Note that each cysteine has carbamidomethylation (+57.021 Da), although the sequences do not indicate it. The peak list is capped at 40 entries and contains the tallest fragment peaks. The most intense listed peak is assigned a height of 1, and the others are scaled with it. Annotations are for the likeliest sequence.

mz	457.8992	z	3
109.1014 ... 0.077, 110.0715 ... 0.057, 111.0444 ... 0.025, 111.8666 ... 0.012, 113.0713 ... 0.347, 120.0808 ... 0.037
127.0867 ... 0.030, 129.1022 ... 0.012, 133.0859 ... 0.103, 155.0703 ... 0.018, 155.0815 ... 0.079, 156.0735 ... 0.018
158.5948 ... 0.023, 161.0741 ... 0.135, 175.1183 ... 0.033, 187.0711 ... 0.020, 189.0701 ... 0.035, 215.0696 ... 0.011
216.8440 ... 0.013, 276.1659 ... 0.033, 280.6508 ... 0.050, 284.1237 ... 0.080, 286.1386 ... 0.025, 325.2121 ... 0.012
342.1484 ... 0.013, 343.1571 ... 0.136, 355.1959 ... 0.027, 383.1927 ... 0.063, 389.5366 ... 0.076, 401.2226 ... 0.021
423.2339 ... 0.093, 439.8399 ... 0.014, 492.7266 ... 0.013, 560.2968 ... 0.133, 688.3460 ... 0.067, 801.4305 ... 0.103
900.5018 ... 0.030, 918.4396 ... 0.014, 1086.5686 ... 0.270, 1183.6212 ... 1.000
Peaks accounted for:
- 175.1183: y1 +R
- 276.1659: y2 +T
- 423.2339: y3 +F
- 560.2968: y4 +H
- 280.6508: y4^2+
- 688.3460: y5 +Q
- 801.4305: y6 +L
- 401.2226: y6^2+
- 900.5018: y7 +V
- 1086.5686: y9 +GE
- 1183.6212: y10 +P
- 189.0701: b2 +GM
- 161.0741: a2
- 127.0867: internal-PG-CO
- 155.0815: internal-PG
- 187.0711: internal-GE
- 284.1237: internal-PGE
- 286.1386: internal-GEV
- 383.1927: internal-PGEV
- 110.0715: immonium H
- 120.0808: immonium F
Top candidate: GMPGEVLQHFTR, 99%
Chemical formula: C60H94N18O17S; Mass error: -0.5 ppm; Share of listed intensity explained: 71%; Bond coverage: 9 of 11; Protein match: ATP-dependent RNA helicase DeaD (deaD, Q8XA87); Species: Escherichia coli; Neutral mass: 1370.676 Da; Order not shown by the fragments: G1-M2, G4-E5

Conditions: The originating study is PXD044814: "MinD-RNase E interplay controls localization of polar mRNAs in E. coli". Organism(s): Escherichia coli. Conditions of this sample: strain: chi1488 (minicell-producing); material: minicells (cell poles); extract: anti-GFP pull-down of MS2-GFP-bound RNA, on-bead tryptic digest. enzyme=trypsin. Note that the instrument was Q Exactive Plus. Processing: isotope clusters collapsed and converted to charge 1; other peaks left as measured.